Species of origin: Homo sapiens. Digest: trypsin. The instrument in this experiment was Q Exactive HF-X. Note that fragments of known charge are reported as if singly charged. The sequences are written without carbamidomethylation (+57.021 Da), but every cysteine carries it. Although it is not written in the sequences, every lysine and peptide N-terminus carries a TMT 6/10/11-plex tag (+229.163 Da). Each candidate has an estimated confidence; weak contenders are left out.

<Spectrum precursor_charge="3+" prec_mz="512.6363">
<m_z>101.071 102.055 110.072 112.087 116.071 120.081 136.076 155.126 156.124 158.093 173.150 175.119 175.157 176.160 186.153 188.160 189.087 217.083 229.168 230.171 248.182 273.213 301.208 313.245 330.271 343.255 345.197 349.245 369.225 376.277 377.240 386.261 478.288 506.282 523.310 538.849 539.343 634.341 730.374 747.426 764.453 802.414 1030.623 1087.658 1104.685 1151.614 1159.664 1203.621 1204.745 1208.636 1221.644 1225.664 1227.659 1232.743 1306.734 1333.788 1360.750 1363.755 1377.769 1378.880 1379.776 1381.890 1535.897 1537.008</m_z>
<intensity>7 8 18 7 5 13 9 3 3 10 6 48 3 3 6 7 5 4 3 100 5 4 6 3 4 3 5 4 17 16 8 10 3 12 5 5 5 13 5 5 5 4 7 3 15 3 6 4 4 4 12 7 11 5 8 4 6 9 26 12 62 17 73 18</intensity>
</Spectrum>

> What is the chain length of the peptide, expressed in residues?
8 amino acid residues.

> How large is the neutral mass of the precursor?
1534.887 Da, where the mass equals 3 times (m/z − 1.00728).

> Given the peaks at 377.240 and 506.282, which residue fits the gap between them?
Observed 129.042, residue mass 129.043, matched to glutamate (E).

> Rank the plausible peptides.
FEQLKQER, 99%

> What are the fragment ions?
101.071 imm(Q), 102.055 imm(E), 112.087 imm(R-NH3), 120.081 imm(F), 158.093 y(1)-NH3, 175.119 y(1), 230.171 cleaved tag, 349.245 a(1), 377.240 b(1), 478.288 a(2), 506.282 b(2), 634.341 b(3), 747.426 b(4), 1030.623 y(6), 1087.658 b(5)-NH3, 1104.685 b(5), 1159.664 y(7), 1204.745 a(6), 1232.743 b(6), 1535.897 p

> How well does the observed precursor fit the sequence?
Error in ppm: -0.2 (calculated m/z 512.6364).

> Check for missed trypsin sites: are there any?
The count is 1, after K5.